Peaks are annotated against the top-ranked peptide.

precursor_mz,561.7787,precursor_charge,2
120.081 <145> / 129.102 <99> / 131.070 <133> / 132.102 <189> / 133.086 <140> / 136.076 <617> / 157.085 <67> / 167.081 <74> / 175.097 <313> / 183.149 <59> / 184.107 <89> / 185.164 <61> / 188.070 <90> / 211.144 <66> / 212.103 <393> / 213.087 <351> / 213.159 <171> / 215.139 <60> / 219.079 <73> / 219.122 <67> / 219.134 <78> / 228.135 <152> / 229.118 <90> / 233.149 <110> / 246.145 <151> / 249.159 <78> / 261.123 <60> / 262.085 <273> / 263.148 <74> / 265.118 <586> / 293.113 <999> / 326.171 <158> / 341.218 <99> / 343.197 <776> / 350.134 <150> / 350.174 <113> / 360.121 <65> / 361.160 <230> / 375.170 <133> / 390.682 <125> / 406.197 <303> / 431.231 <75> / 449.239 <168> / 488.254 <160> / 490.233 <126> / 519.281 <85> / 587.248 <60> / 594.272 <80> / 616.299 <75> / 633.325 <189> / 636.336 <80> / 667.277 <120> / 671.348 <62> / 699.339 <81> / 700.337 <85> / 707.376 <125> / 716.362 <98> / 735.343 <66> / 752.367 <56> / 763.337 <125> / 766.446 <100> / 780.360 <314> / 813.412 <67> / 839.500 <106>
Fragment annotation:
y1 +L: 132.102
y2 +N: 246.145
y3 +P: 343.197
y4 +M(ox): 490.233
b2 +YE: 293.113
b3 +I: 406.197
b4 +L: 519.281
b5 +N: 633.325
b6 +M(ox): 780.360
y2-H2O: 228.135
y2-NH3: 229.118
y3-NH3: 326.171
y5-NH3: 587.248
y6-NH3: 700.337
y7-CH4SO: 766.446
y7-NH3: 813.412
b5-NH3: 616.299
b6-CH4SO: 716.362
b6-NH3: 763.337
a2: 265.118
a6: 752.367
int(PN-CO): 184.107
int(PN): 212.103
int(NM(ox)): 262.085
int(ILN): 341.218
int(LNM(ox)): 375.170
int(ILNM(ox)): 488.254
Y immonium: 136.076
Best candidate: YEILNM(ox)PNL, 0.99
Chemical formula: C50H79N11O16S | Mass error: +0.1 ppm | Matched intensity: 62% | Bonds covered: 7 of 8

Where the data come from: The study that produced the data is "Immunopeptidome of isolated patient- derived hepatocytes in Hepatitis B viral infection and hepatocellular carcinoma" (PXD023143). The sample under study is from Homo sapiens. The sample: extract: HLA-I bound peptides (immunoprecipitation). The peptides under study were measured in the absence of a protease digestion step. Instrument: Orbitrap Fusion Lumos, HCD.